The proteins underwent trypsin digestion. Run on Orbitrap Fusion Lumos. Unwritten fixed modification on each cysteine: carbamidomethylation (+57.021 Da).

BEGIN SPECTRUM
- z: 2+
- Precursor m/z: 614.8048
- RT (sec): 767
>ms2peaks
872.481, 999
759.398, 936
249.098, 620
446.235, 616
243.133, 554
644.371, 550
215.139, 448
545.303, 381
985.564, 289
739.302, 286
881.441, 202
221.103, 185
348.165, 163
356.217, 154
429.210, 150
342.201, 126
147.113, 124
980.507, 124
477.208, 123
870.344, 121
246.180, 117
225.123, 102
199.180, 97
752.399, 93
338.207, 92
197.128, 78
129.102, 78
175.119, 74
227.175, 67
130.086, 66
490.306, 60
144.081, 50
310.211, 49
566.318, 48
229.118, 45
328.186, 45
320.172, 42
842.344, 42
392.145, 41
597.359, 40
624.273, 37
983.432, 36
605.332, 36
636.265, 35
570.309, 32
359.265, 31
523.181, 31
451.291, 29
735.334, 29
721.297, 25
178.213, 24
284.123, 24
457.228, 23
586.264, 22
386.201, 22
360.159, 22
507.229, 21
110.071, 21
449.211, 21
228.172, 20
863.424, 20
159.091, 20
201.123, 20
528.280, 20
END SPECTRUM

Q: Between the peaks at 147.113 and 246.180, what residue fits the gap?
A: The distance between the peaks is 99.067, which fits the residue mass of valine (V), 99.068.

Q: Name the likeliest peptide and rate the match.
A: [-17.0265]-QHVEFDMLVK (prob. 99%)

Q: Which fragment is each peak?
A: 147.113 is y1+ | 246.180 is y2+ | 359.265 is y3+ | 490.306 is y4+ | 605.332 is y5+ | 752.399 is y6+ | 881.441 is y7+ | 980.507 is y8+ | 249.098 is b2+ | 348.165 is b3+ | 477.208 is b4+ | 624.273 is b5+ | 739.302 is b6+ | 870.344 is b7+ | 983.432 is b8+ | 129.102 is y1-H2O+ | 130.086 is y1-NH3+ | 228.172 is y2-H2O+ | 863.424 is y7-H2O+ | 721.297 is b6-H2O+ | 221.103 is a2+ | 320.172 is a3+ | 449.211 is a4+ | 842.344 is a7+ | 360.159 is int DML | 392.145 is int EFD | 507.229 is int FDML | 523.181 is int EFDM | 110.071 is imm H
Probable second peptide in the scan: ELILDVVPSSR/2 at m/z 614.35, with 175.119 is y1+ | 243.133 is b2+ | 356.217 is b3+ | 446.235 is y4+ | 545.303 is y5+ | 644.371 is y6+ | 759.398 is y7+ | 872.481 is y8+ | 985.564 is y9+